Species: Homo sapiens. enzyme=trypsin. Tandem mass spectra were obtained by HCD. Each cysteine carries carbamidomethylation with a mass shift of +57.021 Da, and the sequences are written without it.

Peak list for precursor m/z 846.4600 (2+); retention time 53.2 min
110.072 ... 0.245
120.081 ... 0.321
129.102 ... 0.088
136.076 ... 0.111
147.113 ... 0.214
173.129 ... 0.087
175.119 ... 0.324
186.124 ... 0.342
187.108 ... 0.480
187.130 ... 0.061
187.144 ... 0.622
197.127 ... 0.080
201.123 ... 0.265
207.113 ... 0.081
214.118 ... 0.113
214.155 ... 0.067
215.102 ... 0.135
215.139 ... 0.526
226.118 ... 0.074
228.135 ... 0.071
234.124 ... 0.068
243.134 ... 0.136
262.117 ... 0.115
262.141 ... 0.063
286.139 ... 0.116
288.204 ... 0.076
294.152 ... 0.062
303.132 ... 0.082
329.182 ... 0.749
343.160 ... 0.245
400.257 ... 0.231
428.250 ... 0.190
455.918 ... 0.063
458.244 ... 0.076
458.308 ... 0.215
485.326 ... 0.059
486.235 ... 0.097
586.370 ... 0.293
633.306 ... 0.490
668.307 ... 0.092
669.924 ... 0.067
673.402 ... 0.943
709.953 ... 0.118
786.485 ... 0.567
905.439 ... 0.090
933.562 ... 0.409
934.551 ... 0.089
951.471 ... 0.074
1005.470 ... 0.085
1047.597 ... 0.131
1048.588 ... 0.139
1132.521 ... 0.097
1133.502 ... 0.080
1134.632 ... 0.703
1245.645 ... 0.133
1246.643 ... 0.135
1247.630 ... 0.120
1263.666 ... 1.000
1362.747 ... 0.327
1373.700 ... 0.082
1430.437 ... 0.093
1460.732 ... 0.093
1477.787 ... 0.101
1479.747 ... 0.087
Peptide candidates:
#1 TLNVESNFISGAGILR selected as M+1 0.90
Modified residues: none; Bond coverage: 12 of 15; Neutral mass: 1690.905 Da (M+1 peak)
Labelled peaks:
- 120.08: Imm-F
- 173.13: IS-28 internal
- 175.12: y1
- 186.12: NV-28 internal
- 187.14: a2
- 197.13: b2-18
- 201.12: IS internal
- 214.12: NV internal
- 215.14: b2
- 228.14: LN internal
- 234.12: NF-28 internal
- 262.12: NF internal
- 288.20: y2
- 329.18: b3
- 343.16: NVE internal
- 400.26: a4
- 428.25: b4
- 458.31: y4
- 586.37: y6
- 673.40: y7
- 786.49: y8
- 905.44: b8
- 933.56: y9
- 1047.60: y10
- 1134.63: y11
- 1245.65: y12-18
- 1246.64: y12-17
- 1263.67: y12
- 1362.75: y13